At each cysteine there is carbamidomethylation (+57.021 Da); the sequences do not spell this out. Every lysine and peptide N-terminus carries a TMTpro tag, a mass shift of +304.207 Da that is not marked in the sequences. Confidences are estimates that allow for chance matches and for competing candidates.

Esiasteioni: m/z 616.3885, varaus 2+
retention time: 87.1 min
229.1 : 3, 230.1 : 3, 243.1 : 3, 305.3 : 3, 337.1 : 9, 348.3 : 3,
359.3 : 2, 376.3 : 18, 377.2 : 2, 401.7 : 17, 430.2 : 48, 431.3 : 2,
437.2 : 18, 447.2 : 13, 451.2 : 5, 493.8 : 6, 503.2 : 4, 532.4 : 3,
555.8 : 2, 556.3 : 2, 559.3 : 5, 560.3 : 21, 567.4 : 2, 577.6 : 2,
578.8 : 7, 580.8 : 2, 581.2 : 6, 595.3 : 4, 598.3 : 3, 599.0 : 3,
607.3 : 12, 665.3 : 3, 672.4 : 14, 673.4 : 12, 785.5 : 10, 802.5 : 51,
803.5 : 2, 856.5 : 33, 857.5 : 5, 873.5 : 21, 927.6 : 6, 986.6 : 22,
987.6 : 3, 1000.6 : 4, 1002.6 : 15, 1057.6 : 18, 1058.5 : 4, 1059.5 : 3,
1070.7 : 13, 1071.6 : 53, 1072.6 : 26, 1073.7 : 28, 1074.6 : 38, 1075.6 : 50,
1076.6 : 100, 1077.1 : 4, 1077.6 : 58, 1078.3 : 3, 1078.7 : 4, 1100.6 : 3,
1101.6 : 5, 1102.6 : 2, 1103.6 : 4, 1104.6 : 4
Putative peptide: AAILEALAR
Confidence: 0.99
PTMs: only the fixed ones; Formula: C49[13C]7H99N13[15N]2O15; Theoretical neutral mass: 1230.7621 Da; Error: +0.3 ppm; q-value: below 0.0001; From protein: DUF676 domain-containing protein (KY5_3666, A0A291QB45); Species: Streptomyces formicae; Measured neutral mass: 1230.762 Da; Stretches of unproven order: none
Fragment annotation: 359.3 = y3 | 430.2 = y4 | 559.3 = y5 | 672.4 = y6 | 337.1 = y6++ | 785.5 = y7 | 856.5 = y8 | 376.3 = b1 | 447.2 = b2 | 560.3 = b3 | 802.5 = b5 | 873.5 = b6 | 986.6 = b7 | 1057.6 = b8 | 229.1 = y2-NH3 | 348.3 = a1 | 532.4 = a3 | 607.3 = precursor-H2O++ | 377.2 = b1 iso1 | 431.3 = y4 iso1 | 803.5 = b5 iso1 | 857.5 = y8 iso1 | 987.6 = b7 iso1 | 1058.5 = b8 iso1

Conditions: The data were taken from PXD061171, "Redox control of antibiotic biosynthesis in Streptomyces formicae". Material from Streptomyces formicae was analysed. The sample: material: whole-cell biomass; medium: SFM agar; time: 5 days growth. Proteins were proteolysed with trypsin. Peptides were fragmented with CID and the spectra were recorded on Orbitrap Eclipse. Low-resolution MS/MS; allow 0.5 m/z on fragment masses.